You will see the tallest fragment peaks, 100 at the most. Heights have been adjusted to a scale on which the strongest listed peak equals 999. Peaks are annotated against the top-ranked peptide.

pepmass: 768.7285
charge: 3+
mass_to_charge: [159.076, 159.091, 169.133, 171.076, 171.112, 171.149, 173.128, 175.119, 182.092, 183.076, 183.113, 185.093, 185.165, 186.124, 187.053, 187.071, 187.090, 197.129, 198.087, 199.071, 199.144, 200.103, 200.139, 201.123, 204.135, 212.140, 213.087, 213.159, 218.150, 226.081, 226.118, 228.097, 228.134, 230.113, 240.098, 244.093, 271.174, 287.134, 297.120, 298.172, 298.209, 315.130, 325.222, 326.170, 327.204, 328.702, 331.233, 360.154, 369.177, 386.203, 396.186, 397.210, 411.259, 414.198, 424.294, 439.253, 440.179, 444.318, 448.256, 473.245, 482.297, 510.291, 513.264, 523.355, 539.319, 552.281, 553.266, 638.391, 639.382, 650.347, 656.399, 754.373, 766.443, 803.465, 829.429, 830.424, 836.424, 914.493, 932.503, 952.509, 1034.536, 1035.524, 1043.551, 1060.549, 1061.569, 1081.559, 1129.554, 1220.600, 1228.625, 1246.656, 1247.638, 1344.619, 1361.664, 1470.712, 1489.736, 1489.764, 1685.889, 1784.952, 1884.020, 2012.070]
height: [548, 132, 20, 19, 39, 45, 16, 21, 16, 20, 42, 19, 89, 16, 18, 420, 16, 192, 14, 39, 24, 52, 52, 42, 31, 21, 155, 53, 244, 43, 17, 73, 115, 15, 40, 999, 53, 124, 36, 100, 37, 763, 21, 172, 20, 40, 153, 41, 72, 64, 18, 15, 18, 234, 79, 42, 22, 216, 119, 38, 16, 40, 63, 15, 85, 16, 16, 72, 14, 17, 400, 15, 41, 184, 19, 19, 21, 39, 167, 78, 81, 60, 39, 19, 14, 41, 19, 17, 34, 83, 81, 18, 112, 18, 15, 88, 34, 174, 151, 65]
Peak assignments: 204.14 y2 +GK, 448.26 y4 +PF, 650.35 y6 +TT, 836.42 y7 +W, 1034.54 y9 +PT, 1220.60 y10 +W, 200.10 b2 +QA, 186.12 y2-H2O, 1489.74 y13-NH3, 182.09 b2-H2O, 183.08 b2-NH3, 440.18 b4-NH3, 552.28 b5-H2O, 553.27 b5-NH3, 159.09 imm. W
Best hit: QAEQIVEGTKWPTWTTPFGK
Match confidence: 90%
Other contenders: none close
Modifications: none | Elemental formula: C107H158N26O31 | Monoisotopic mass: 2303.1586 Da | Precursor mass error: +2.2 ppm | Neutral mass: 2303.164 Da

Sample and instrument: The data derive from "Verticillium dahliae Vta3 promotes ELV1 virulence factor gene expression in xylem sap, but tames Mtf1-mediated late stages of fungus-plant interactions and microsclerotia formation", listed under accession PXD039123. The sample was taken from Verticillium dahliae JR2. Conditions of this sample: strain: JR2; material: mycelium; medium: potato dextrose medium; time: 5 days growth; extract: GFP-Trap pull-down eluate. Digestion: trypsin. The data come from Q Exactive HF. Peaks come from MaxQuant's processed lists, in which most multiply charged fragments are given as 1+.